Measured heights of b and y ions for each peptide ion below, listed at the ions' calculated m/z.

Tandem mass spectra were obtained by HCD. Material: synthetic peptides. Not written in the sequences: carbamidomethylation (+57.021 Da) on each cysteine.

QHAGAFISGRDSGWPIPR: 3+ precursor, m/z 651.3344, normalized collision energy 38
175.119/17 <y_1>
266.125/12 <b_2>
272.172/25 <y_2>
337.162/5 <b_3>
385.256/2 <y_3>
482.309/23 <y_4>
570.799/2 <y_10++>
614.315/8 <y_11++>
668.388/2 <y_5>
670.857/10 <y_12++>
725.409/7 <y_6>
744.391/19 <y_13++>
779.910/13 <y_14++>
808.421/63 <y_15++>
812.441/25 <y_7>
843.939/100 <y_16++>
927.468/9 <y_8>

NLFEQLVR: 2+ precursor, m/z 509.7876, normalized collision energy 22
175.119/5 <y_1>
228.134/45 <b_2>
274.187/5 <y_2>
375.203/16 <b_3>
387.271/4 <y_3>
396.224/9 <y_6++>
452.766/7 <y_7++>
504.245/3 <b_4>
515.330/11 <y_4>
644.373/34 <y_5>
745.388/2 <b_6>
791.441/100 <y_6>
844.456/1 <b_7>

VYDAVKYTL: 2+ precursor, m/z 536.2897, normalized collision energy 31
132.102/29 <y_1>
233.150/23 <y_2>
263.139/50 <b_2>
378.166/41 <b_3>
396.213/14 <y_3>
449.203/42 <b_4>
524.308/100 <y_4>
548.271/8 <b_5>
623.376/37 <y_5>
694.413/38 <y_6>
809.440/95 <y_7>
839.430/9 <b_7>
940.477/8 <b_8>
972.504/30 <y_8>

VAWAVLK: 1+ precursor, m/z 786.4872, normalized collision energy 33
147.113/10 <y_1>
171.113/5 <b_2>
260.197/18 <y_2>
357.192/50 <b_3>
359.265/18 <y_3>
428.229/100 <b_4>
430.302/16 <y_4>
527.298/28 <b_5>
616.382/14 <y_5>
640.382/6 <b_6>
687.419/3 <y_6>